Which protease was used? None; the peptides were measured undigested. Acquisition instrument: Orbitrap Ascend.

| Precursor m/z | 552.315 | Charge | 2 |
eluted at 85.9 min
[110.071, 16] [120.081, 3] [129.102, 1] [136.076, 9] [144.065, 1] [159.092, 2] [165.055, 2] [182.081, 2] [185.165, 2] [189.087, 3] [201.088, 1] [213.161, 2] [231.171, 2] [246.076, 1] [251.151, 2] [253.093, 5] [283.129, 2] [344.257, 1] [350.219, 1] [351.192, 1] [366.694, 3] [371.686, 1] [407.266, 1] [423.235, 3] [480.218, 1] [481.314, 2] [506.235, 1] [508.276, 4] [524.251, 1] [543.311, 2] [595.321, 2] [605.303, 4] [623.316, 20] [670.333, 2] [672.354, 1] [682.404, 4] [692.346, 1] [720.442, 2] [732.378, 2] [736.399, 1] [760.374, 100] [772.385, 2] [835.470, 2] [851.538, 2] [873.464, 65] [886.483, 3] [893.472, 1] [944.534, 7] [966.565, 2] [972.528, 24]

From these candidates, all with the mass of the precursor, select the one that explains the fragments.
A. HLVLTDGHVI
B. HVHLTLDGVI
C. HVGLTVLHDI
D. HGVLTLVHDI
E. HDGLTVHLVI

Option E, HDGLTVHLVI.

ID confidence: 99%
Peaks accounted for:
- 231.171: y2
- 344.257: y3
- 481.314: y4
- 851.538: y8
- 966.565: y9
- 253.093: b2
- 524.251: b5
- 623.316: b6
- 760.374: b7
- 873.464: b8
- 972.528: b9
- 213.161: y2-H2O
- 506.235: b5-H2O
- 605.303: b6-H2O
- 371.686: b7-H2O++
- 595.321: a6
- 732.378: a7
- 944.534: a9
- 543.311: precursor-H2O++
- 251.151: int. HL
- 350.219: int. VHL
- 110.071: Imm-H